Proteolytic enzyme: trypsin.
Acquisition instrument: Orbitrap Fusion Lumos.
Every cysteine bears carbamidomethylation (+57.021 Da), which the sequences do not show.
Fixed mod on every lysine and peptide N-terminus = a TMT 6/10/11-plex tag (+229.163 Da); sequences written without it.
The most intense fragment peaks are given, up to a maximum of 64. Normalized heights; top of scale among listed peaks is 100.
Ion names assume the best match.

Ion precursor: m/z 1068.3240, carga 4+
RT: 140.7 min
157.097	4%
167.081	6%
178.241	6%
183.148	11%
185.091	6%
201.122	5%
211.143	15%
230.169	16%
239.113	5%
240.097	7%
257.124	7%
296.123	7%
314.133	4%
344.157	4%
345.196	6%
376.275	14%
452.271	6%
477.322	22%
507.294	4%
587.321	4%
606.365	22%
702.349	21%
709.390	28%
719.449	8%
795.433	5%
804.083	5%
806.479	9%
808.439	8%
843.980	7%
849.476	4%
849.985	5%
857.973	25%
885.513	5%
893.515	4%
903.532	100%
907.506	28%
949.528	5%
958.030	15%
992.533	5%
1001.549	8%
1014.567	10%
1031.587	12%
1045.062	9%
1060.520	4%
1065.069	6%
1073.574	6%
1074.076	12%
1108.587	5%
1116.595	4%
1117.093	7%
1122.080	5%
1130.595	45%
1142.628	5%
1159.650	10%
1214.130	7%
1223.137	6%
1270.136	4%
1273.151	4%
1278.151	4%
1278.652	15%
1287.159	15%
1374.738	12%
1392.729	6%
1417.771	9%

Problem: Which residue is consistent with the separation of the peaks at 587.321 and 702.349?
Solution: Observed difference: 115.028. Matching residue: aspartate (D). Residue mass: 115.027.

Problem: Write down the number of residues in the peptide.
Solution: Peptide length = 34 residues.

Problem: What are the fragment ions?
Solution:
- y1 +K, 376.275
- y2 +T, 477.322
- y3 +E, 606.365
- y4 +L, 719.449
- y5 +S, 806.479
- y6 +P, 903.532
- y6^2+, 452.271
- y7 +Q, 1031.587
- y8 +Q, 1159.650
- y10 +SQ, 1374.738
- y13^2+ +PLL, 849.476
- b1 +D, 345.196
- b3 +LE, 587.321
- b4 +D, 702.349
- b8, 1060.520
- b9 +K, 1417.771
- b9^2+, 709.390
- b11^2+ +PT, 808.439
- b12^2+ +V, 857.973
- b13^2+ +V, 907.506
- b14^2+ +T, 958.030
- b15^2+ +S, 1001.549
- b16^2+ +S, 1045.062
- b17^2+ +G, 1073.574
- b18^2+ +N, 1130.595
- b21^2+ +PSE, 1287.159
- y7-17, 1014.567
- y7-18^2+, 507.294
- y8-17, 1142.628
- b15-18^2+, 992.533
- b17-17^2+, 1065.069
- b18-17^2+, 1122.080
- b20-17^2+, 1214.130
- b21-18^2+, 1278.151
- int PS-28, 157.097
- int PS-18, 167.081
- int PL-28, 183.148
- int PS, 185.091
- int TV, 201.122
- int PL, 211.143
- int QQ, 257.124
- int PSE-18, 296.123
- int PSE, 314.133
- int SQQ, 344.157
- whole tag, 230.169
- y13^2+ isotope, 849.985
- b17^2+ isotope, 1074.076

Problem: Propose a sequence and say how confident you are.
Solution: DLEDLGGMKPTVVTSSGNPSEPLLSQQQPSLETK, near certain

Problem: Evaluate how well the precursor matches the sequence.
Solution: Theory gives m/z 1068.3237; the error is then +0.2 ppm.

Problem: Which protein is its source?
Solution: Anion exchange protein (SLC4A1, A0ABI7ZBZ1), residues 202 to 235.